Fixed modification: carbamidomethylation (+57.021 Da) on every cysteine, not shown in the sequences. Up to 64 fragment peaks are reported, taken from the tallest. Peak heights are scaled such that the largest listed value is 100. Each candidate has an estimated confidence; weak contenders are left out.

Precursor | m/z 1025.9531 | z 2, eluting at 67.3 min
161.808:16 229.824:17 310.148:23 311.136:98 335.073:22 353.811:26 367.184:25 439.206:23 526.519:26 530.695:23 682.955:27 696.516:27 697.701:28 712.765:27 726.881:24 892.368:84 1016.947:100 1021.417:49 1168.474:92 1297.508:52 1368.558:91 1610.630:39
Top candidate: QAQLNQAEFEDQEDETR
Confidence: 0.90
Could also be: n/a
Modified residues: none
Formula: C83H127N25O36
Theoretical neutral mass: 2049.8876 Da
Explained intensity: 67%
Bonds covered: 6 of 16
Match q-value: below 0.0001
From protein: MKIAA0187 protein (Bms1, Q6ZQH0)
Position in protein: 865-881
Organism: Mus musculus
Precursor neutral mass: 2049.892 Da
Fragment annotation:
161.808 16 ?
229.824 17 ?
310.148 23 b3-H2O
311.136 98 b3-NH3
335.073 22 ?
353.811 26 ?
367.184 25 ?
439.206 23 ?
526.519 26 ?
530.695 23 ?
682.955 27 ?
696.516 27 ?
697.701 28 ?
712.765 27 ?
726.881 24 ?
892.368 84 y7
1016.947 100 precursor-H2O++
1021.417 49 y8
1168.474 92 y9
1297.508 52 y10
1368.558 91 y11
1610.630 39 y13

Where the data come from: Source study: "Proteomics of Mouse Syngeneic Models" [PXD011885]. The origin of the sample is Mus musculus. Experimental condition: strain: MC38; tumor type: colorectal cancer; extract: membrane-enriched fraction. Proteins were digested with trypsin. The mass spectrometer used was Q Exactive, with HCD as the fragmentation method.